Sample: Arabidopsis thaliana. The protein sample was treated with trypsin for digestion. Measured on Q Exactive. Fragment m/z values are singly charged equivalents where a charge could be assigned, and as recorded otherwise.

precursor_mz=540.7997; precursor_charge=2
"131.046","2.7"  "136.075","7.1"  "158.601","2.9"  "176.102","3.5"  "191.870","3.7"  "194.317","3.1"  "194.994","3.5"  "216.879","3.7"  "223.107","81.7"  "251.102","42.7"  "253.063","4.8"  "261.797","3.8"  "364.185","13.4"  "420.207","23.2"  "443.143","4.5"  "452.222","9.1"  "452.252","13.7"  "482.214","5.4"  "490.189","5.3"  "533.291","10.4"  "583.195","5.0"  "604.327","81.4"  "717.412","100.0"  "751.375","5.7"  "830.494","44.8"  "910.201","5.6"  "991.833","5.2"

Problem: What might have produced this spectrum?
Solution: SYLIAISGEK
Conf.: very high, 99%
Alternative assignments: none in contention

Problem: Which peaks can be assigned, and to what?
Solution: y7+ (717.412), a2+ (223.107), y6+ (604.327), y8+ (830.494), b2+ (251.102), y4+ (420.207), b3+ (364.185), y5+ (533.291), imm. Y (136.075)

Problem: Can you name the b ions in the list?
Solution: b2 and b3.

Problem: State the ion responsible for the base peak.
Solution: For m/z 717.412, the assignment is y7+: the last 7 residues (IAISGEK), charge 1+.